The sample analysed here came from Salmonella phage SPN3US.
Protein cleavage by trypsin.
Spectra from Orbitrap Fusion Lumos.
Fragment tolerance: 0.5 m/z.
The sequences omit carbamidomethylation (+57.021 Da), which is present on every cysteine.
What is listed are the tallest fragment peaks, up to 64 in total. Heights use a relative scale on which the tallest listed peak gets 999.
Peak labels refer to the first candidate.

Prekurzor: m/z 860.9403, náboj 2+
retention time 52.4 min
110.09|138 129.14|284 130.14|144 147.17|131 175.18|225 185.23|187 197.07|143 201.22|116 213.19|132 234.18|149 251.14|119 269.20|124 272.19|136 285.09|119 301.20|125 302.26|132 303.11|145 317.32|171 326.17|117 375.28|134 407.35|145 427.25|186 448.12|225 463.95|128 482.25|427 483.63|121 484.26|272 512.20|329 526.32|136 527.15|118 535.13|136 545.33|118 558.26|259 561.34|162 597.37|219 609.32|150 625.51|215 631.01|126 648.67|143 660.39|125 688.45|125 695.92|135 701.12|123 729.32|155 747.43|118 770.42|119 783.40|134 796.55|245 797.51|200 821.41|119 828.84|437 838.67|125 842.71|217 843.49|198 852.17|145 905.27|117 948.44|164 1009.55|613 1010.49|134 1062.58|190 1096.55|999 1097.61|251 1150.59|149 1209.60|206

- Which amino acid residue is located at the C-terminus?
  It is arginine (R).

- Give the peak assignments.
  110.09  immonium H
175.18  y1
272.19  y2
375.28  b3
482.25  y4
484.26  a4
512.20  b4
597.37  a5
747.43  y13(2+)
783.40  y7
852.17  p-18(2+)
1009.55  y9
1010.49  y9 iso1
1096.55  y10
1097.61  y10 iso1
1209.60  y11

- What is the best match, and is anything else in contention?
  LNM(+15.99)HISPETAEPIPR, 99%

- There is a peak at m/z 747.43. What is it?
  That's y13(2+) at m/z 747.43, in other words the last 13 residues (MHISPETAEPIPR), charge 2+.

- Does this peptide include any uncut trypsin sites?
  None.

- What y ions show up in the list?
  y1, y2, y4, y7, y9, y10, y11 and y13.